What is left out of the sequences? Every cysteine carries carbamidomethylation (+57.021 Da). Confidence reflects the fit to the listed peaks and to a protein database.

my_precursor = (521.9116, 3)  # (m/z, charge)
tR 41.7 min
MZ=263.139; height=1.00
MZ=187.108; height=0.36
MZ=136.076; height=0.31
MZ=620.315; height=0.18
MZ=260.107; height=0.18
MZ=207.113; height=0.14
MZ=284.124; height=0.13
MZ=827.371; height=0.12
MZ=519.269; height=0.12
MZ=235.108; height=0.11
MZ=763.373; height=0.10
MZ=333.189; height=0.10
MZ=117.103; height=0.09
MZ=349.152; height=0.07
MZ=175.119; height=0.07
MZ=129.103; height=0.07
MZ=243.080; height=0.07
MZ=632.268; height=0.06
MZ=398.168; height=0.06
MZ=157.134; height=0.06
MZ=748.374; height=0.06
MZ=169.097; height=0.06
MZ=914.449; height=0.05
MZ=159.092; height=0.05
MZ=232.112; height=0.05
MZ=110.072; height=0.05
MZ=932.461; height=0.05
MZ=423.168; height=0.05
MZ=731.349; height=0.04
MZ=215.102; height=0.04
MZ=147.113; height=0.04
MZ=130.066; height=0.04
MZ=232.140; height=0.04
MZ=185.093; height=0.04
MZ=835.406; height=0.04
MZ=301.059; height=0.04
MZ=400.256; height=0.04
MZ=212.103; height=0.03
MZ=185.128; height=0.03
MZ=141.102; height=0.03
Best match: YANPADPSQTWTGR 0.99
Mods: none | Calculated mass: 1562.7114 Da | Mass error: +1.0 ppm | Backbone bonds with an ion: 10 of 13 | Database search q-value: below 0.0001 | From protein: Histone family protein nucleoid-structuring protein H-NS (Pden_2782, A1B5S2) | Location: 67-80 | Neutral mass: 1562.713 Da
Assigned peaks: 175.119 -> y1, 232.140 -> y2, 333.189 -> y3, 519.269 -> y4, 620.315 -> y5, 748.374 -> y6, 835.406 -> y7, 932.461 -> y8, 235.108 -> b2, 349.152 -> b3, 632.268 -> b6, 731.349 -> y6-NH3, 914.449 -> y8-H2O, 207.113 -> a2, 284.124 -> int. PAD, 398.168 -> int. NPAD, 136.076 -> immonium Y, 159.092 -> immonium W

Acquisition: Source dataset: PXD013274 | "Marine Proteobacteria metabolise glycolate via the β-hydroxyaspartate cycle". Species sampled: Paracoccus denitrificans PD1222. The sample: strain: PD1222; material: cells; time: mid-exponential phase; extract: SDS lysate, tryptic peptides (SP3). Proteins were subjected to digestion with trypsin. Data acquired on Q Exactive.